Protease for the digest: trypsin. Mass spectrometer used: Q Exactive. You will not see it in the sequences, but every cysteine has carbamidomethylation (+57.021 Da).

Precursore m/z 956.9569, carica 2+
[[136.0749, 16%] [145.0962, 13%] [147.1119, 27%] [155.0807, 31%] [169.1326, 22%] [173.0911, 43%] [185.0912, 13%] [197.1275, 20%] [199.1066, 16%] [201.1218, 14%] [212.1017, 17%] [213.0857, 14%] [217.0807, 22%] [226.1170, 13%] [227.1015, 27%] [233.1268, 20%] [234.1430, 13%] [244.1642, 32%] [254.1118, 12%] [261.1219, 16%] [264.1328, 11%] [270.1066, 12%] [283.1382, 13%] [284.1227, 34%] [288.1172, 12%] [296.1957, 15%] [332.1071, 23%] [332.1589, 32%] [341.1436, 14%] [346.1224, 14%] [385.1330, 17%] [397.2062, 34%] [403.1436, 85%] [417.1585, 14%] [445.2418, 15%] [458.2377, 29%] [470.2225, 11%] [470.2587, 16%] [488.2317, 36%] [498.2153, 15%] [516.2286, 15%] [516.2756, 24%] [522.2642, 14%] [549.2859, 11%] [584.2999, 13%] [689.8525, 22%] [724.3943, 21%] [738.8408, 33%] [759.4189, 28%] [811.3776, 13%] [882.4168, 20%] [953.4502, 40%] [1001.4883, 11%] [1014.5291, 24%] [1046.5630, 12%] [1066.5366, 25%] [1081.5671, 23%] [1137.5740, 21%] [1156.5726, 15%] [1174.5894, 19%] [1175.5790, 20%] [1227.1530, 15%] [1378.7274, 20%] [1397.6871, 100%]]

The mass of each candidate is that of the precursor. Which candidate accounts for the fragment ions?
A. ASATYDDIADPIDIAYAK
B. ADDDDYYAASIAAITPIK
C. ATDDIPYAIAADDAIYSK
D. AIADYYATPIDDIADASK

ATDDIPYAIAADDAIYSK, listed as C. The counts of b and y ions that match are 1 for A, 1 for B, 13 for C and 2 for D.

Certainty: near certain
Peak labels: imm(Y) = 136.07; a2 = 145.10; y1 = 147.11; b2-H2O = 155.08; b2 = 173.09; y2 = 234.14; b3-H2O = 270.11; b3 = 288.12; TDD internal = 332.11; PYA internal = 332.16; b4-H2O = 385.13; y3 = 397.21; b4 = 403.14; IPYA internal = 445.24; a5 = 488.23; b5-H2O = 498.22; b5 = 516.23; PYAIA internal = 516.28; y7 = 811.38; y8 = 882.42; y9 = 953.45; y10 = 1066.54; y11 = 1137.57; y13 = 1397.69